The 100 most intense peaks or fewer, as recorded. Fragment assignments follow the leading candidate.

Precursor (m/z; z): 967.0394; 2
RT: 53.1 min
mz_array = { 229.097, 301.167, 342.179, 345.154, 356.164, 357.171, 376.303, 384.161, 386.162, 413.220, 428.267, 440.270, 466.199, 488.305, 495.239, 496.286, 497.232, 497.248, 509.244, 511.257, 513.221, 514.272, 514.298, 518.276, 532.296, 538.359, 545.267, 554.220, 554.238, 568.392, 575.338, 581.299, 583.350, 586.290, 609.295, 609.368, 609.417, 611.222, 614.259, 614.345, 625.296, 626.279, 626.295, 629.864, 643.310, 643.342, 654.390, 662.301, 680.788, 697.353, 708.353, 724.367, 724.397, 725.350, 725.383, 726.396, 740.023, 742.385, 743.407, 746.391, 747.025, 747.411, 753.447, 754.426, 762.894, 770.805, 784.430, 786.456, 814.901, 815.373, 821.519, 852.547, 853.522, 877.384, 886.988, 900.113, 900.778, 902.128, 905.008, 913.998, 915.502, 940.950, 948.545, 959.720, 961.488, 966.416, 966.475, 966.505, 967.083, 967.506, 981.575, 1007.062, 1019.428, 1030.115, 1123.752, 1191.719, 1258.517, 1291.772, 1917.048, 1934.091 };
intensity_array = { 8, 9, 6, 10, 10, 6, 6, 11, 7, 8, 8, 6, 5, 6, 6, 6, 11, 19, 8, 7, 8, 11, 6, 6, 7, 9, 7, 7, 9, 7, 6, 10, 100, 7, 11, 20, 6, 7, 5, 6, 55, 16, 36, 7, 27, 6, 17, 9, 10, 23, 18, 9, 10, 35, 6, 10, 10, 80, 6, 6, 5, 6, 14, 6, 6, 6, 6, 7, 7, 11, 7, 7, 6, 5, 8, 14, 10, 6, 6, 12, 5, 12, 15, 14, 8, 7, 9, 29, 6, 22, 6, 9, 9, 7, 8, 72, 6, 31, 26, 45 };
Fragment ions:
583.350 y5
654.390 y6
753.447 y7
981.575 y9
1191.719 y11
514.272 b5
643.310 b6
742.385 b7
384.161 b4-NH3
497.232 b5-NH3
625.296 b6-H2O
626.279 b6-NH3
724.367 b7-H2O
725.350 b7-NH3
342.179 int NNL
413.220 int ANNL
609.368 int PLEVVA
626.295 b6-H2O 13C
Best candidate: TANNLEVPLEVVAPLEPK - fairly high
PTMs: none | Formula: C87H145N21O28 | Calculated monoisotopic mass: 1932.0568 Da | Mass error: +3.9 ppm | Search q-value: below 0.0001 | Order not fixed by the main ion series: T1-L5, P8-L9, E10-V11, P14-K18

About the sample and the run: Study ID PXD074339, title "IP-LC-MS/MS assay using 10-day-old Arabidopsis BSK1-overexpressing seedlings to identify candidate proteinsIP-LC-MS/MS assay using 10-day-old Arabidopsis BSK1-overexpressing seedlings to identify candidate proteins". Origin (species): Arabidopsis thaliana. Recorded for this sample: material: seedlings; time: 10 days; extract: anti-GFP immunoprecipitation. Proteins were proteolysed with trypsin. The spectra come from timsTOF Pro, and fragmentation was by CID.